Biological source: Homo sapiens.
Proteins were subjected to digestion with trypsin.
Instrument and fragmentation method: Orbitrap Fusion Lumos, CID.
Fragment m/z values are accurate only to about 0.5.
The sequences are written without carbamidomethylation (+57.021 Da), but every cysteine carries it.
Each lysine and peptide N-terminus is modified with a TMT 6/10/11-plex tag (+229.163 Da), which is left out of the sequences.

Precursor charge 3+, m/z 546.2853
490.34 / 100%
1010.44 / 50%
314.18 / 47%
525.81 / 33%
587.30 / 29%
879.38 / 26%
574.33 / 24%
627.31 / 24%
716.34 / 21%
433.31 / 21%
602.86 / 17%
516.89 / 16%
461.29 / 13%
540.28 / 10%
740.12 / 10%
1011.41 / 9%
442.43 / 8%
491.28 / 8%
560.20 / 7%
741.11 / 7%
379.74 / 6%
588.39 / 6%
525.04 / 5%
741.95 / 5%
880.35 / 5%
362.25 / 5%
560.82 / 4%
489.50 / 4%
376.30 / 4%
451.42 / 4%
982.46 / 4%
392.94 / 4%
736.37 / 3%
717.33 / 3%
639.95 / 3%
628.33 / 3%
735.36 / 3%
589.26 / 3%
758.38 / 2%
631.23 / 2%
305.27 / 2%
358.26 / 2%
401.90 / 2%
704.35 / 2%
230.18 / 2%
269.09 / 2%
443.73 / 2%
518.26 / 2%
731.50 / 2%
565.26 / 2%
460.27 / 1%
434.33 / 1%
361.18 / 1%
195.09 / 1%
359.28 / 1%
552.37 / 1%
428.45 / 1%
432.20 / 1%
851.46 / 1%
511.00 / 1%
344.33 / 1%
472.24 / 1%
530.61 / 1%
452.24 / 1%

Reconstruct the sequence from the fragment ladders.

Precursor neutral mass is 1635.834 Da (m/z 546.2853, charge state 3+).

From a start of water plus a proton (19.018), the y ions read from the C-terminal end:
y1 376.30: +357.28 = K(+229.16)
y2 433.31: +57.01 = G
y3 490.34: +57.03 = G
y4 627.31: +136.97 = H
y5 758.38: +131.07 = M
MH+ minus the last y ion: 878.46 = a gap, left open

The b series goes from the N-terminus, and its starting value is a proton (1.007):
b? 587.30: +586.29 = a mass that would fit K(+229.16), after taking off the terminal +229.16
b? 716.34: +129.04 = E
b? 879.38: +163.04 = Y
b? 1010.44: +131.06 = M

So far the sequence reads [586.29]EYMHGGK, with masses in place of the unread parts.

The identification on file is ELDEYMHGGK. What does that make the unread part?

(tmt)-ELD weighs 586.317, for the gap of 586.29.
The whole peptide comes to 1635.833 Da, against 1635.834 measured.

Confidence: near certain
Peak labels:
- y4++, 314.18
- y1-H2O, 358.26
- y1, 376.30
- y5++, 379.74
- y2, 433.31
- y2 iso1, 434.33
- y6++, 461.29
- y3, 490.34
- y3 iso1, 491.28
- y7-H2O++, 516.89
- y7++, 525.81
- precursor-H2O+++, 540.28
- b7++ or y8-H2O++, 574.33
- b3, 587.30
- b3 iso1, 588.39
- b8++, 602.86
- y4, 627.31
- y4 iso1, 628.33
- y9++, 639.95
- b4, 716.34
- b4 iso1, 717.33
- y5, 758.38
- b5, 879.38
- b5 iso1, 880.35
- b6, 1010.44
- b6 iso1, 1011.41